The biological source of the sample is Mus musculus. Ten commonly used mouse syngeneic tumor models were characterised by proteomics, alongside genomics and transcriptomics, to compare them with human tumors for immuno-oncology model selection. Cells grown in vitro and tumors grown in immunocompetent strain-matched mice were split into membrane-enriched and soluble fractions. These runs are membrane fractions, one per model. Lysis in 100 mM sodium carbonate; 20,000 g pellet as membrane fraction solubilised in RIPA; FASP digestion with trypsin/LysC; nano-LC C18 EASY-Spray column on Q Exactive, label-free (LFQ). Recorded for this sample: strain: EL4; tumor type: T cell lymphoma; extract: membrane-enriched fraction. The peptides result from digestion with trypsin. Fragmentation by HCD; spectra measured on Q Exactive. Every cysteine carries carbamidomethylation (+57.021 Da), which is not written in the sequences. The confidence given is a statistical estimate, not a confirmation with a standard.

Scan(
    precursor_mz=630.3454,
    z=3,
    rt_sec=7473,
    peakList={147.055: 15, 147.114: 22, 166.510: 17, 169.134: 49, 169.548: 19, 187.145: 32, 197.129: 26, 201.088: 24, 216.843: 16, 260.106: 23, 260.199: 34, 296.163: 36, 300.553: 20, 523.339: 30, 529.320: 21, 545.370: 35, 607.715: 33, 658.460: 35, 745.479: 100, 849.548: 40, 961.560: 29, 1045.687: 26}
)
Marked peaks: y1+ +K = 147.114; y2+ +L = 260.199; y3++ +L = 187.145; y5+ +TA = 545.370; y6+ +L = 658.460; y7+ +S = 745.479; y9+ +SE = 961.560; b2+ +EA = 201.088; b3-H2O+ = 296.163; int(MQ) = 260.106
Proposed sequence: EALMQQLNSESLTALLK
Estimated confidence: 99%
Could also be: nothing close
Mods: none | Precursor mass error: +8.9 ppm | Explained intensity: 54% | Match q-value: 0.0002 | Protein match: Peroxisomal biogenesis factor 3 (Pex3, Q9QXY9) | Species: Mus musculus | Observed mass: 1888.014 Da | Order not fixed by the main ion series: E1-A2, L3-N8, S9-E10, T13-A14